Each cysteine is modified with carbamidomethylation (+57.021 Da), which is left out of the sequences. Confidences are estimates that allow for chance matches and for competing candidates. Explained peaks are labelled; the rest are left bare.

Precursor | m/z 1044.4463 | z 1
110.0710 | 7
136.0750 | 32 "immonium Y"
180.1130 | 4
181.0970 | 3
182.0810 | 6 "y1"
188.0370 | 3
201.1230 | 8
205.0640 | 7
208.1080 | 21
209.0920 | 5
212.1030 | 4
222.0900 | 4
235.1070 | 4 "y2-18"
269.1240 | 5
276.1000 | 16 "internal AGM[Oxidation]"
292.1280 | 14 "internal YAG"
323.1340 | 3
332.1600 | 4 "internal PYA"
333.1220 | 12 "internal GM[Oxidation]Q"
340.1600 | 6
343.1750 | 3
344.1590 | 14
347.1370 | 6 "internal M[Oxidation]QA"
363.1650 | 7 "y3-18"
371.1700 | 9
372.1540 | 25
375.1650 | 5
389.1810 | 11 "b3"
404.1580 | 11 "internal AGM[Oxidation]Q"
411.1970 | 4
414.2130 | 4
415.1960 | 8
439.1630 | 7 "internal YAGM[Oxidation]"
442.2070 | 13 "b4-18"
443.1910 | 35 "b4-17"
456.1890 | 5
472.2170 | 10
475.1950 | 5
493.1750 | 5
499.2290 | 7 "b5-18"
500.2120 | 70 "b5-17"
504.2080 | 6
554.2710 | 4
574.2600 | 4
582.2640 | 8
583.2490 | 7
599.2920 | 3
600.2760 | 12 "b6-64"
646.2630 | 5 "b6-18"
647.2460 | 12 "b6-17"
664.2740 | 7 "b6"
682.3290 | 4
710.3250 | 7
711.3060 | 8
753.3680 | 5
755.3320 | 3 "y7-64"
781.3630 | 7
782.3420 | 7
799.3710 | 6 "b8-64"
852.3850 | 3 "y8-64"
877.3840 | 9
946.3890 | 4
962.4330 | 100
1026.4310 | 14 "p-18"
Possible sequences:
#1 QPYAGM[Oxidation]QAY (90%)
Mods: oxidation on M6 | Formula: C46H65N11O15S | Calculated mass: 1043.4382 Da | Error: +0.8 ppm

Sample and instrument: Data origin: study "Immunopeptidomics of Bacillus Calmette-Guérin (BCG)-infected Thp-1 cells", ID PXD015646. Enzyme field: none; sample not digested. The instrument in this experiment was Orbitrap Fusion Lumos.